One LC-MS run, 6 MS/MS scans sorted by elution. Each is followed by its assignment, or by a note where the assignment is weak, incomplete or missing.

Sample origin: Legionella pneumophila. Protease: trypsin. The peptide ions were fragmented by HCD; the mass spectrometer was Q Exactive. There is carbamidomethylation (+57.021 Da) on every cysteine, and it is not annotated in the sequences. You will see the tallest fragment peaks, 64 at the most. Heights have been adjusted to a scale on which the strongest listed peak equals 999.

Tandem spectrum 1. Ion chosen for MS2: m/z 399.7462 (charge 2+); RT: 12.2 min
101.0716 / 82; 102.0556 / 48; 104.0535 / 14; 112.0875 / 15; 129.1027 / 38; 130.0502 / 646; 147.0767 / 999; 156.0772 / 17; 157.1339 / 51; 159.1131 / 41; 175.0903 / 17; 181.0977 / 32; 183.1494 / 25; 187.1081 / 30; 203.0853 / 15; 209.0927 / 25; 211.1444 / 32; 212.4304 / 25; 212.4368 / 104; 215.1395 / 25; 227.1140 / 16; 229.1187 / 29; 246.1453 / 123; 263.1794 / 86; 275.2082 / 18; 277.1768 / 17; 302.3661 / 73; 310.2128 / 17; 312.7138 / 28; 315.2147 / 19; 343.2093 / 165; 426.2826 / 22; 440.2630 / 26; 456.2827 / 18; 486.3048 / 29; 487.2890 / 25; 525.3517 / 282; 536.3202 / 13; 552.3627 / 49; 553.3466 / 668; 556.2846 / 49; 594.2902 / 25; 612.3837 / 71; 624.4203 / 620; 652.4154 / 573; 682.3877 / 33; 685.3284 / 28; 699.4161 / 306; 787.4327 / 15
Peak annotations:
ion	m/z
y1	147.08
y2	246.15
y4	456.28
y5	612.38
y6	699.42
b2	187.11
b3	343.21
b4	440.26
b5	553.35
b5++	277.18
b6	652.42
y1-NH3	130.05
y2-NH3	229.12
y6-NH3	682.39
b5-NH3	536.32
a2	159.11
a3	315.21
a5	525.35
a6	624.42
int(PI-CO)	183.15
int(PI)	211.14
int(PIV)	310.21
Imm-Q	101.07
Imm-R-NH3	112.09
Candidate sequences: {"VSRPIVQ": "confident, 99%"}
Modifications: none
Precursor mass error: +2.4 ppm
Precursor neutral mass: 797.478 Da
Termini: one end was not made by the enzyme

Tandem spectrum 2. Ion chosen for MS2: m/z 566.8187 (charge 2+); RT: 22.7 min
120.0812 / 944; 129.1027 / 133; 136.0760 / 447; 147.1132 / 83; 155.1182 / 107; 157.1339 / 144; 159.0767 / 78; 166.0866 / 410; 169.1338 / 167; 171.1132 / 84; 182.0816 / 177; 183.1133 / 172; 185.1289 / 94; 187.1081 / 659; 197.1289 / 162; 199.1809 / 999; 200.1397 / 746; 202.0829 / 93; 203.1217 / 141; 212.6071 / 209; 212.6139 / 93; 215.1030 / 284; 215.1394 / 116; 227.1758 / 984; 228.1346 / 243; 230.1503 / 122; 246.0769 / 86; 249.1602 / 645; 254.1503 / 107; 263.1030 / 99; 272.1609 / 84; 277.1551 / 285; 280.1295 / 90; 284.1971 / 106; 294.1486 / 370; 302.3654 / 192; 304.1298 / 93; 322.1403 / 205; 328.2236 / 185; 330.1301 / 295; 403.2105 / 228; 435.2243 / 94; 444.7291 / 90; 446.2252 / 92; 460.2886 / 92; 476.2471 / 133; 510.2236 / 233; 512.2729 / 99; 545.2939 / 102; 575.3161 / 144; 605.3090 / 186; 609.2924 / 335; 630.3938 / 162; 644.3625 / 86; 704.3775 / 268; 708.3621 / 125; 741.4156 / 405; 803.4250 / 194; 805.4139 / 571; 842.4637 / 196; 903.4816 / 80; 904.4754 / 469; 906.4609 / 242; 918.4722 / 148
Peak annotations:
ion	m/z
y1	147.11
y2	294.15
y4	510.22
y5	609.29
y6	708.36
y7	805.41
y7++	403.21
y8	906.46
b2	227.18
b3	328.22
y1-H2O	129.10
y2-CH4SO	230.15
y4-CH4SO	446.23
y5-CH4SO	545.29
y6-CH4SO	644.36
y7-CH4SO	741.42
y8-CH4SO	842.46
y8-H2O++	444.73
a2	199.18
int(PVVTD)	512.27
Candidate sequences: {"LLTPVVTDM(ox)K": "confident, 99%"}
Modifications: oxidation on M9
Precursor mass error: +1.7 ppm
Precursor neutral mass: 1131.623 Da
Termini: one end was not made by the enzyme

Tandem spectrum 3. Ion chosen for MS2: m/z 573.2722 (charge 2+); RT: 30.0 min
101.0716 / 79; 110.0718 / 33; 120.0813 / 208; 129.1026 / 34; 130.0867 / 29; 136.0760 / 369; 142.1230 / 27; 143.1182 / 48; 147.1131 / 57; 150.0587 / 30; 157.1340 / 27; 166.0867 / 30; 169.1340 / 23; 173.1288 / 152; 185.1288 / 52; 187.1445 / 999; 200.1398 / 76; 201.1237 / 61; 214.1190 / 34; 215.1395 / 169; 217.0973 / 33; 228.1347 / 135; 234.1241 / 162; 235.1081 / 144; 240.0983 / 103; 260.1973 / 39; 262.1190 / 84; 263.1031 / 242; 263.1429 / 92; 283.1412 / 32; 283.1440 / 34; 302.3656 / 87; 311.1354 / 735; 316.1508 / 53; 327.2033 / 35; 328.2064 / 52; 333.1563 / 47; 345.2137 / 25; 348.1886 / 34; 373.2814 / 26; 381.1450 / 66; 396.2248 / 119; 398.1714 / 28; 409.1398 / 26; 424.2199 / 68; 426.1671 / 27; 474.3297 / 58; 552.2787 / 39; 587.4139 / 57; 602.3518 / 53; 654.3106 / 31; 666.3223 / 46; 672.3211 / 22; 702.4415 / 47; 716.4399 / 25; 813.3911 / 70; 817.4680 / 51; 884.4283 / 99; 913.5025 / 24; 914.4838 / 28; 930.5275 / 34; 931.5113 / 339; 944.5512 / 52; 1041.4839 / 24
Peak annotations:
ion	m/z
y1	147.11
y3	348.19
y5	552.28
y6	666.32
y7	813.39
y8	884.43
b2	262.12
b3	333.16
y1-H2O	129.10
y1-NH3	130.09
a2	234.12
Imm-F	120.08
Candidate sequences: {"NFAFNGFNSK": "fairly confident, 85%"}
Modifications: none
Precursor mass error: -0.3 ppm
Precursor neutral mass: 1144.530 Da
Termini: one end was not made by the enzyme

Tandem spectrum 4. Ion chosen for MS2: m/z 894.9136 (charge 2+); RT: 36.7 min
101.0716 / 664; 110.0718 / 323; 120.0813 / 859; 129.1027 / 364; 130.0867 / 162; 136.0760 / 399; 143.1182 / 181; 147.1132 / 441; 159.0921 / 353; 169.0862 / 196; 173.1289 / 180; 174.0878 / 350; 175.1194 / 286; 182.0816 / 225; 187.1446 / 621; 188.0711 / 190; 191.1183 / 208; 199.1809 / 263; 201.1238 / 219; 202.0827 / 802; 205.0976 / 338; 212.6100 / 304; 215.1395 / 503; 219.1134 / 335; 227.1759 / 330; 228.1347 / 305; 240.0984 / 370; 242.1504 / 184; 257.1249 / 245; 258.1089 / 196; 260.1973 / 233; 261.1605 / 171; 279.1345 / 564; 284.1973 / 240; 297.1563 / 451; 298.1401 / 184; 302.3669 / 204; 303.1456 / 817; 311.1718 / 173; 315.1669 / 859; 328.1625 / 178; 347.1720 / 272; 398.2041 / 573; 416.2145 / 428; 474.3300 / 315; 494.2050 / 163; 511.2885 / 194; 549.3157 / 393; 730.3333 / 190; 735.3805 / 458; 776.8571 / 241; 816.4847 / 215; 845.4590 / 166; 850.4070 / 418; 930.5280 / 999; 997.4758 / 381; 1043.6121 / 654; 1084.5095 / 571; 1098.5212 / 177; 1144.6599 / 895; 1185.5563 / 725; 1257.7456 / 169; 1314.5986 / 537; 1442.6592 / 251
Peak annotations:
ion	m/z
y1	175.12
y4	549.32
y6	735.38
y7	850.41
y8	997.48
y9	1084.51
y10	1185.56
y11	1314.60
y12	1442.66
b2	219.11
b3	347.17
y13-H2O++	776.86
a2	191.12
int(AQQ)	328.16
Imm-Q	101.07
Imm-F	120.08
Candidate sequences: {"FAQQETSFDADNFLR": "confident, 99%"}
Modifications: none
Precursor mass error: +0.7 ppm
Precursor neutral mass: 1787.813 Da
Termini: one end was not made by the enzyme

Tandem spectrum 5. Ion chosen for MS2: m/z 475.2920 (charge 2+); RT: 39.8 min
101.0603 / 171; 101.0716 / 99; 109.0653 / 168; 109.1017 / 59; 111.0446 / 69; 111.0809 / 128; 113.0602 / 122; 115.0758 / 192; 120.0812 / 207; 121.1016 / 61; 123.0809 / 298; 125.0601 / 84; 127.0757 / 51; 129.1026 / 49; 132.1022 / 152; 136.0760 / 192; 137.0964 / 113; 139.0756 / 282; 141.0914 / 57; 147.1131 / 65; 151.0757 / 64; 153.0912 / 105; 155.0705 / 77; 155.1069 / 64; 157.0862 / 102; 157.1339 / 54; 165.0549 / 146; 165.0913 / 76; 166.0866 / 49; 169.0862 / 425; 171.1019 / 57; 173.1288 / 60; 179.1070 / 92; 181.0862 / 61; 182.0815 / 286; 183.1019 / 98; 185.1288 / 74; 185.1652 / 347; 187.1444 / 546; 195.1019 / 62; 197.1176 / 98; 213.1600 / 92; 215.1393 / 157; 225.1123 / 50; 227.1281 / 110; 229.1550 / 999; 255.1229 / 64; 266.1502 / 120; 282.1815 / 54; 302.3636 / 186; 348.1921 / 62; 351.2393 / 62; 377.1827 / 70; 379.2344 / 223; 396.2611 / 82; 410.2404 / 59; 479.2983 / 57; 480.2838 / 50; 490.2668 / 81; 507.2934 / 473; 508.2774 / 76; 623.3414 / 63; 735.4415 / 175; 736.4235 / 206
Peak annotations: none made
Candidate sequences: no reliable match
Precursor neutral mass: 948.569 Da

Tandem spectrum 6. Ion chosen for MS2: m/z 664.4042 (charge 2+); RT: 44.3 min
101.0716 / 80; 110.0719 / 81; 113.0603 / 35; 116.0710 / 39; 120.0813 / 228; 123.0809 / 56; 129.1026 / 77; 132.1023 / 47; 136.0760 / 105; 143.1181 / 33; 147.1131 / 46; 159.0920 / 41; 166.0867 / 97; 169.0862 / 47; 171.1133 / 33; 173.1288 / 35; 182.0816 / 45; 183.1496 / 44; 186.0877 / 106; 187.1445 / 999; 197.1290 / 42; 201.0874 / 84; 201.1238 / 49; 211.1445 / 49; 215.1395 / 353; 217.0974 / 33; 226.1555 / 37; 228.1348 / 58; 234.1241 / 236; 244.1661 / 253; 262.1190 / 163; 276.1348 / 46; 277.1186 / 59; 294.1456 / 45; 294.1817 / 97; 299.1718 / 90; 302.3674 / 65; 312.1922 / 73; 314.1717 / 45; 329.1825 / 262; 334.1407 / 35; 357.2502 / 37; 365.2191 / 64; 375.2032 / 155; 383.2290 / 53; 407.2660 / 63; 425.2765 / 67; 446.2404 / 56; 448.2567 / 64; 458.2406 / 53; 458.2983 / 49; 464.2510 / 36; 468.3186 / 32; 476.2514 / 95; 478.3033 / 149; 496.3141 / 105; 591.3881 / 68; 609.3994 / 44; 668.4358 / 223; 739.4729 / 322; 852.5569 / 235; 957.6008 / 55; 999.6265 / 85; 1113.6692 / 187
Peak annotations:
ion	m/z
y1	147.11
y2	244.17
y3	357.25
y4	458.30
y6	668.44
y7	739.47
y8	852.56
y9	999.63
y10	1113.67
b2	215.14
b3	329.18
b4	476.25
y1-H2O	129.10
y2-H2O	226.16
b2-H2O	197.13
b4-H2O	458.24
a2	187.14
a4	448.26
int(PI-CO)	183.15
int(PI)	211.14
int(IN)	228.13
int(NF-CO)	234.12
int(NF)	262.12
int(PIT-H2O)	294.18
int(PIT)	312.19
int(INF)	375.20
int(APIT)	383.23
int(PITI)	425.28
int(NFIA)	446.24
Imm-F	120.08
Candidate sequences: {"TINFIAPITIPK": "confident, 99%"}
Modifications: none
Precursor mass error: +2.0 ppm
Precursor neutral mass: 1326.794 Da
Termini: one end was not made by the enzyme